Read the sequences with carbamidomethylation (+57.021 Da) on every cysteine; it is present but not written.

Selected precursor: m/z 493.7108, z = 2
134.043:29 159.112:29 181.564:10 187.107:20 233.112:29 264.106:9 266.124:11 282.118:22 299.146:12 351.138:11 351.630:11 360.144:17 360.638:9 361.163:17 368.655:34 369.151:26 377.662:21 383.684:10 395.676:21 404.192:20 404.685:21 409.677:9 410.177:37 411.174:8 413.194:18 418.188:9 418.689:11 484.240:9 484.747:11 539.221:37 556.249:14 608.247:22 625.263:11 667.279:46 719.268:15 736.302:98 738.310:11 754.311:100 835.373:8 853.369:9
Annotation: 134.043 -> y1, 233.112 -> y2, 282.118 -> b3, 410.177 -> b4, 539.221 -> b5, 667.279 -> b6, 754.311 -> b7, 377.662 -> b7++, 853.369 -> b8, 264.106 -> b3-H2O, 736.302 -> b7-H2O, 368.655 -> b7-H2O++, 369.151 -> b7-NH3++, 835.373 -> b8-H2O, 418.188 -> b8-H2O++, 159.112 -> internal SV-CO, 187.107 -> internal SV, 266.124 -> internal HQ
Call: GSHQEQSVD - 99%
PTMs: none | Error: -3.1 ppm | Matched intensity: 66% | Measured neutral mass: 985.407 Da

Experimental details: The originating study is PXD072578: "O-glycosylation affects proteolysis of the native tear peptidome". organism=Homo sapiens. Recorded for this sample: material: tear fluid; extract: endogenous peptides (10 kDa filtrate). Data were acquired on peptides that had not been treated with a protease. Recorded with HCD fragmentation (instrument: Orbitrap Eclipse).